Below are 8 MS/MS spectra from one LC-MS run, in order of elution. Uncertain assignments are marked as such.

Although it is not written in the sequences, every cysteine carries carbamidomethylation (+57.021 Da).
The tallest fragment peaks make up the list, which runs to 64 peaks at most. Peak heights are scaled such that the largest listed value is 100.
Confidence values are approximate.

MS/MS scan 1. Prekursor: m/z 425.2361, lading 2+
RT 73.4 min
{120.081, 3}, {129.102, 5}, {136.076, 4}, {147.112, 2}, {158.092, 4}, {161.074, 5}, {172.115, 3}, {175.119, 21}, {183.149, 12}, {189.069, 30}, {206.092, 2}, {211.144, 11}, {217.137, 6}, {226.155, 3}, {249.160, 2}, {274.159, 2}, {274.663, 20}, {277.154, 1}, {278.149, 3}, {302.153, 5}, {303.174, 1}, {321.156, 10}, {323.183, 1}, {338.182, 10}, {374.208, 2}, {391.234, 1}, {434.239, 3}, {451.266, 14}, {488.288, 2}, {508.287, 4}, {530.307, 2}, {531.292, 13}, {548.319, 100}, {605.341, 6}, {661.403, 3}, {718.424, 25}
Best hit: MGIPLYR - very strong, 99%
PTMs: none
Elemental formula: C39H64N10O9S
Precursor mass error: -0.2 ppm
Protein match: Acetyl-CoA carboxylase 1 (ACACA, Q13085)
Species: Homo sapiens
Cleavage: one end was not made by the enzyme
What each peak is: [(548.319, "y4"), (189.069, "b2"), (718.424, "y6"), (175.119, "y1"), (274.663, "y4^2+"), (451.266, "y3"), (531.292, "y4-17"), (183.149, "internal IP-28"), (211.144, "internal IP"), (338.182, "y2"), (321.156, "y2-17"), (161.074, "a2"), (302.153, "b3"), (136.076, "imm(Y)"), (158.092, "y1-17"), (661.403, "y5"), (434.239, "y3-17"), (374.208, "internal PLY"), (530.307, "y4-18"), (274.159, "a3"), (249.160, "internal LY-28"), (277.154, "internal LY")]

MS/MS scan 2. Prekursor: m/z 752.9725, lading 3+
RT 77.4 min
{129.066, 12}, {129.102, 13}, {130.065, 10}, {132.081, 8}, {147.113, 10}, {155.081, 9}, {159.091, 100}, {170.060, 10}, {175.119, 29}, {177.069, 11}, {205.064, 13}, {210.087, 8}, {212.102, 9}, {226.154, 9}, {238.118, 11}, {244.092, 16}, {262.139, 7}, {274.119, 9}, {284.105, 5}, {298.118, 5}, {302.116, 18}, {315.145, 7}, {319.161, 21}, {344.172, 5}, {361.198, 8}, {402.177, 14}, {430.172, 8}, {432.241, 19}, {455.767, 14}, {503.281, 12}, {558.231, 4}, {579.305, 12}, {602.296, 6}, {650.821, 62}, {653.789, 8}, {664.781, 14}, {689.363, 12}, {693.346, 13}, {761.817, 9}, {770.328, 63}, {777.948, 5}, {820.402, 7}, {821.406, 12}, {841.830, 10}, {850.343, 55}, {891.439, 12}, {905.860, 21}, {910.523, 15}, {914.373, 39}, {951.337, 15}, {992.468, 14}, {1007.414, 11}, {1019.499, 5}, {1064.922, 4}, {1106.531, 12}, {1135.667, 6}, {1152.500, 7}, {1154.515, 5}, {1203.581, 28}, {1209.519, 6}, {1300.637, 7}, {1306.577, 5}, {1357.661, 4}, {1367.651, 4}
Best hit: unassigned

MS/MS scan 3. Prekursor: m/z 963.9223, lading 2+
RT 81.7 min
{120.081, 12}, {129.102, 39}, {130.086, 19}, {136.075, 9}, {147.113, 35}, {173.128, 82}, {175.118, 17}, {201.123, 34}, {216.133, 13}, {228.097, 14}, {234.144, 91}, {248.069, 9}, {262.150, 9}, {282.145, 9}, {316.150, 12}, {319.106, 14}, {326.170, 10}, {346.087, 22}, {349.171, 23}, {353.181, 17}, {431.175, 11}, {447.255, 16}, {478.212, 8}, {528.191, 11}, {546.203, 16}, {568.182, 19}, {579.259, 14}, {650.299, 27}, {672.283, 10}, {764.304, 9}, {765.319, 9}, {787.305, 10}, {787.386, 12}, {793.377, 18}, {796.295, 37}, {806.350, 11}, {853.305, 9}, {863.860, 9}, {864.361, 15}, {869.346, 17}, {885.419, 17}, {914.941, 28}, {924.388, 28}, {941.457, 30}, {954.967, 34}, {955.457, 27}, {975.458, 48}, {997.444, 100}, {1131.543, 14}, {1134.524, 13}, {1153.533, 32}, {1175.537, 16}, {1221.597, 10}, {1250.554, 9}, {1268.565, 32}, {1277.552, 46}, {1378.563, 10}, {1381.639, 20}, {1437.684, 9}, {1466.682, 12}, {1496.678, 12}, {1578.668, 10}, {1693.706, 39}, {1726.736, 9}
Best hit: SLDDDLDGVPLDATEDSK with a sodium ion in place of a proton (+21.982 Da); the site is not settled - strong, 90%
What each peak is: [(234.144, "y2"), (173.128, "a2"), (975.458, "y9"), (1277.552, "b12"), (129.102, "y1-18"), (1693.706, "b16"), (796.295, "b7"), (147.113, "y1"), (201.123, "b2"), (1268.565, "y12"), (650.299, "y6"), (349.171, "y3"), (346.087, "internal DDD"), (1381.639, "y13"), (130.086, "y1-17"), (546.203, "b5"), (864.361, "y16^2+ isotope"), (1131.543, "y11"), (579.259, "y5"), (216.133, "y2-18"), (316.150, "b3"), (1496.678, "y14"), (528.191, "b5-18"), (431.175, "b4"), (806.350, "y15^2+"), (326.170, "internal PLD"), (1578.668, "b15"), (853.305, "b8"), (863.860, "y16^2+"), (1726.736, "y16"), (765.319, "y7"), (1250.554, "y12-18"), (478.212, "y4")]

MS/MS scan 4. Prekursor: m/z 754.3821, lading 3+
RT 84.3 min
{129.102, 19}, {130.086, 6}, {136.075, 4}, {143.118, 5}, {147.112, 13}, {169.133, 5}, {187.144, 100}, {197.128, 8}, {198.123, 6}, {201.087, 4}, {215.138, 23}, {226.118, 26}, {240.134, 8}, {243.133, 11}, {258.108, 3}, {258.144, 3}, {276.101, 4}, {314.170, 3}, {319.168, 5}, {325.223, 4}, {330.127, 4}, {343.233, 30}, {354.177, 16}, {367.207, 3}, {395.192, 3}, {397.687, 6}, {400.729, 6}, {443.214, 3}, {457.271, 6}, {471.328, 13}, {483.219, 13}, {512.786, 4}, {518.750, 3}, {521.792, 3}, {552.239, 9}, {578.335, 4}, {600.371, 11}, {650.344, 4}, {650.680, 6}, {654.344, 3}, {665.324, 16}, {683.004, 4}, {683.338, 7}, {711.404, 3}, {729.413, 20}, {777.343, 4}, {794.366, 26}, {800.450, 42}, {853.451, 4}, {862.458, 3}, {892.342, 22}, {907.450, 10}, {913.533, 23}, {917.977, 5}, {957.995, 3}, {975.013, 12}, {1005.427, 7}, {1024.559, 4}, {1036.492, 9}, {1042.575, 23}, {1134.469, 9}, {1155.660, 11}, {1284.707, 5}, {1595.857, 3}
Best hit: TLPQQES(ph)LEIELAEEKPVK - strong, 90%
PTMs: phosphorylation on S7
Elemental formula: C96H162N23O37P
Precursor mass error: +0.2 ppm
Protein match: F-actin-uncapping protein LRRC16A (CARMIL1, Q5VZK9)
Species: Homo sapiens
What each peak is: [(187.144, "a2"), (800.450, "y7"), (343.233, "y3"), (226.118, "internal PQ"), (215.138, "b2"), (913.533, "y8"), (1042.575, "y9"), (729.413, "y6"), (129.102, "y1-18"), (354.177, "internal PQQ"), (147.112, "y1"), (483.219, "internal PQQE"), (471.328, "y4"), (975.013, "y17-98^2+"), (600.371, "y5"), (1155.660, "y10"), (243.133, "internal LE"), (240.134, "internal EK-18"), (197.128, "b2-18"), (683.338, "y17^3+ isotope"), (198.123, "internal PQ-28"), (400.729, "y7^2+"), (130.086, "y1-17"), (457.271, "y8^2+"), (1284.707, "y11"), (512.786, "y9-18^2+"), (201.087, "internal AE"), (325.223, "y3-18"), (1024.559, "y9-18"), (683.004, "y17^3+"), (578.335, "y10^2+"), (330.127, "internal AEE"), (1595.857, "y14-98"), (258.108, "internal QE"), (314.170, "internal ELA"), (862.458, "y15-98^2+"), (521.792, "y9^2+"), (258.144, "internal EK"), (443.214, "internal ELAE"), (711.404, "y6-18")]

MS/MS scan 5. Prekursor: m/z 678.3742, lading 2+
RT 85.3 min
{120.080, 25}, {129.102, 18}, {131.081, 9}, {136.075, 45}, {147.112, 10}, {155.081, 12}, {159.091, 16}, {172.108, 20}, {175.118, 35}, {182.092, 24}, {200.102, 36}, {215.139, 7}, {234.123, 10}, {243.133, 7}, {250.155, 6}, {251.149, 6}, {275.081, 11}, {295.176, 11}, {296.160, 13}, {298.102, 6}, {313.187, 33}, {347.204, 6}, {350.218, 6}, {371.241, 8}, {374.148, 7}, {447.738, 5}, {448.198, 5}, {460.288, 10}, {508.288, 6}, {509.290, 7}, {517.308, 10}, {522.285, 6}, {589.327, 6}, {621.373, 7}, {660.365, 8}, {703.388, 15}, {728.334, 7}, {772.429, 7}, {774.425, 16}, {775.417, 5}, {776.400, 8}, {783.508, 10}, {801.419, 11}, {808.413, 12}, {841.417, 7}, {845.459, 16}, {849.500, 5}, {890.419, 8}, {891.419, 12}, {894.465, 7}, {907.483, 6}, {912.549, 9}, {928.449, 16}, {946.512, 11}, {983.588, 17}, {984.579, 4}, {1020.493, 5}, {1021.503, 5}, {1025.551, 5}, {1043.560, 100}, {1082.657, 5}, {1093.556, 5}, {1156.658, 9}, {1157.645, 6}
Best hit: QALPTAAWGATLR - very strong, 99%
PTMs: none
Elemental formula: C61H98N18O17
Precursor mass error: -1.4 ppm
Protein match: BLOC-2 complex member HPS6 (HPS6, Q86YV9)
Species: Homo sapiens
Cleavage: one end was not made by the enzyme
What each peak is: [(1043.560, "y10"), (200.102, "b2"), (175.118, "y1"), (313.187, "b3"), (182.092, "b2-18"), (172.108, "a2"), (159.091, "imm(W)"), (774.425, "y7"), (845.459, "y8"), (703.388, "y6"), (296.160, "b3-17"), (295.176, "b3-18"), (946.512, "y9"), (517.308, "y5"), (460.288, "y4"), (371.241, "y3-18"), (215.139, "internal TL"), (522.285, "y10^2+"), (1025.551, "y10-18")]

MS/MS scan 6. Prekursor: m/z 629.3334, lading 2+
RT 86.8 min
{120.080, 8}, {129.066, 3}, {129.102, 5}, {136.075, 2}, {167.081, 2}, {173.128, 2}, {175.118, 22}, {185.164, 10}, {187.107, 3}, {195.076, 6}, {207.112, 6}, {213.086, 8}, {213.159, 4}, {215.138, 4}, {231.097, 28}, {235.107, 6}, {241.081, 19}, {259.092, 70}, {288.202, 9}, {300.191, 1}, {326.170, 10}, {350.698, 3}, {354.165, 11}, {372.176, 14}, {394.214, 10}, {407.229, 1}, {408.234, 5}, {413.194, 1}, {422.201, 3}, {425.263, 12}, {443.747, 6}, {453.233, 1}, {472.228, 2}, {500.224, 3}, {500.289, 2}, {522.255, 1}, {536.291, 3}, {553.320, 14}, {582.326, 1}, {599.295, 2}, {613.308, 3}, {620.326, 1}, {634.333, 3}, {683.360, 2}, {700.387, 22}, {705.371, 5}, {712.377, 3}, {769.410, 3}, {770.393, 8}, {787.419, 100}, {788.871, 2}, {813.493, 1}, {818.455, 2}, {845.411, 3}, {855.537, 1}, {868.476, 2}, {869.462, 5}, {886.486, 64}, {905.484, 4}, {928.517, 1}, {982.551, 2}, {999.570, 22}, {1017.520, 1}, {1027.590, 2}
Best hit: EEIVSFQHLR - very strong, 99%
PTMs: none
Elemental formula: C56H88N16O17
Precursor mass error: +0.7 ppm
Cleavage: one end was not made by the enzyme
What each peak is: [(787.419, "y6"), (259.092, "b2"), (886.486, "y7"), (231.097, "a2"), (700.387, "y5"), (999.570, "y8"), (175.118, "y1"), (241.081, "b2-18"), (372.176, "b3"), (553.320, "y4"), (425.263, "y3"), (354.165, "b3-18"), (185.164, "internal IV-28"), (394.214, "y6^2+"), (288.202, "y2"), (770.393, "y6-17"), (120.080, "imm(F)"), (235.107, "internal SF"), (207.112, "internal SF-28"), (443.747, "y7^2+"), (408.234, "y3-17"), (869.462, "y7-17"), (213.159, "internal IV"), (500.224, "internal SFQH"), (769.410, "y6-18"), (350.698, "y5^2+"), (187.107, "internal VS"), (536.291, "y4-17"), (868.476, "y7-18"), (982.551, "y8-17"), (500.289, "y8^2+"), (683.360, "y5-17"), (300.191, "internal IVS"), (453.233, "b4-18"), (413.194, "internal FQH"), (620.326, "p-18^2+")]

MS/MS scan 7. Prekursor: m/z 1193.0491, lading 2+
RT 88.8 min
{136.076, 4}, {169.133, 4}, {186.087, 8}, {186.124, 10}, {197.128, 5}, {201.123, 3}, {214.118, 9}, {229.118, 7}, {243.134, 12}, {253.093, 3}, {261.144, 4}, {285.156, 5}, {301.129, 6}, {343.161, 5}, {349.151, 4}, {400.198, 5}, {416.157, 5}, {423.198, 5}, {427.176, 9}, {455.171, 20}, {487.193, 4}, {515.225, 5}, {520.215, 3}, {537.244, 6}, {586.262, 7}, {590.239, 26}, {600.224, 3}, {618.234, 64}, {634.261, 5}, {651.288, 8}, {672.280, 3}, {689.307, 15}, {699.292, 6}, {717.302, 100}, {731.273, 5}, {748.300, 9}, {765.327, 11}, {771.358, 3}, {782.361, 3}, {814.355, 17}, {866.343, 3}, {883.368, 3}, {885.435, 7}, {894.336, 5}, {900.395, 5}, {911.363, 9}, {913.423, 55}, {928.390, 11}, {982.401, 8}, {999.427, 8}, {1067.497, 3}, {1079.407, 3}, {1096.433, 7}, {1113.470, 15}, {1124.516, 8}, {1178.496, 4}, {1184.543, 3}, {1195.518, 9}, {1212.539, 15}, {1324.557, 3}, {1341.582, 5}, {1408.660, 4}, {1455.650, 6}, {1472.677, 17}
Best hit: MADHYVPVPGGPNNNNYANVEL - strong, 90%
PTMs: none
Elemental formula: C104H153N29O34S
Precursor mass error: -0.8 ppm
Cleavage: one end was not made by the enzyme
What each peak is: [(717.302, "b6"), (618.234, "b5"), (913.423, "b8"), (590.239, "a5"), (455.171, "b4"), (1472.677, "y14"), (814.355, "b7"), (689.307, "a6"), (243.134, "y2-18"), (186.124, "internal NV-28"), (427.176, "a4"), (214.118, "internal NV"), (1124.516, "b11"), (186.087, "internal AN"), (229.118, "internal VE"), (699.292, "b6-18"), (1455.650, "y14-17"), (301.129, "internal HY"), (537.244, "internal PGGPNN"), (400.198, "internal HYV"), (416.157, "internal DHY"), (343.161, "internal NVE"), (285.156, "internal ANV"), (423.198, "internal PGGPN"), (197.128, "internal VP"), (515.225, "internal DHYV"), (136.076, "imm(Y)"), (261.144, "y2"), (349.151, "internal NYA"), (487.193, "internal ADHY"), (169.133, "internal VP-28"), (600.224, "b5-18"), (201.123, "internal VE-28"), (1067.497, "b10"), (253.093, "internal DH"), (1184.543, "p-17^2+"), (782.361, "b15^2+")]

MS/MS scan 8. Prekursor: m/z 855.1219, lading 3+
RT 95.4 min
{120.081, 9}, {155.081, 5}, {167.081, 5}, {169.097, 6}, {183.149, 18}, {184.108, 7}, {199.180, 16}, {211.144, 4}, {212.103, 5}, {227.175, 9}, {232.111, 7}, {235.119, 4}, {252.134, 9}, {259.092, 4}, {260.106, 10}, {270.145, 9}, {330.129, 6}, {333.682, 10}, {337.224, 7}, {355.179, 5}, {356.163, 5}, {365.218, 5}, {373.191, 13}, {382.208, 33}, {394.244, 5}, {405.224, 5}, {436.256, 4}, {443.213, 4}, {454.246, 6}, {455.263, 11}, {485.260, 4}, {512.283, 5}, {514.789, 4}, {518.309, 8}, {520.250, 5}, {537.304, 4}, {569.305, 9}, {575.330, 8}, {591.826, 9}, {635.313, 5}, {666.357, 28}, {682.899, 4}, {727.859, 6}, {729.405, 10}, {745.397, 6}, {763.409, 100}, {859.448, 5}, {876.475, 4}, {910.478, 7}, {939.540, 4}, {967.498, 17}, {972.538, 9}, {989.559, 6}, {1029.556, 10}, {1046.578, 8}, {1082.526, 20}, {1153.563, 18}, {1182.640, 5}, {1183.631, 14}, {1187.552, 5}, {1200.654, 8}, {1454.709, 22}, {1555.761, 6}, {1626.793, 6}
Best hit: QMLVPHGLLGPGPIAN(deam)GFPPGGPGGPK - very strong, 99%
PTMs: deamidation on N16
Elemental formula: C118H183N31O31S
Precursor mass error: +0.8 ppm
Protein match: Serine/threonine-protein phosphatase 1 regulatory subunit 10 (PPP1R10, Q96QC0)
Species: Homo sapiens
What each peak is: [(763.409, "y9"), (382.208, "y9^2+"), (666.357, "y8"), (1082.526, "y12"), (1153.563, "y13"), (183.149, "internal PI-28"), (967.498, "y11"), (199.180, "internal LL-28"), (1183.631, "b12-17"), (373.191, "b3"), (455.263, "y5"), (1029.556, "b10-17"), (260.106, "b2"), (333.682, "y8^2+"), (120.081, "imm(F)"), (227.175, "internal LL"), (252.134, "internal PGP"), (591.826, "b12-18^2+"), (972.538, "b9-17"), (1200.654, "b12"), (1046.578, "b10"), (518.309, "internal PHGLL"), (575.330, "internal PHGLLG"), (910.478, "y10"), (232.111, "a2"), (454.246, "b4-18"), (989.559, "b9"), (1182.640, "b12-18"), (859.448, "b8-17"), (365.218, "internal PGPI"), (212.103, "internal GPG"), (512.283, "y6"), (155.081, "internal GP"), (356.163, "b3-17"), (355.179, "b3-18"), (405.224, "internal PHGL"), (235.119, "internal PH"), (436.256, "internal PGPIA"), (514.789, "b10-18^2+"), (211.144, "internal PI"), (876.475, "b8")]

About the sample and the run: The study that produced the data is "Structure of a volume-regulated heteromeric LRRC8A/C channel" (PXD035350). Species in the dataset: Homo sapiens and Mus musculus. The digestion used trypsin. Source instrument: Orbitrap Exploris 480.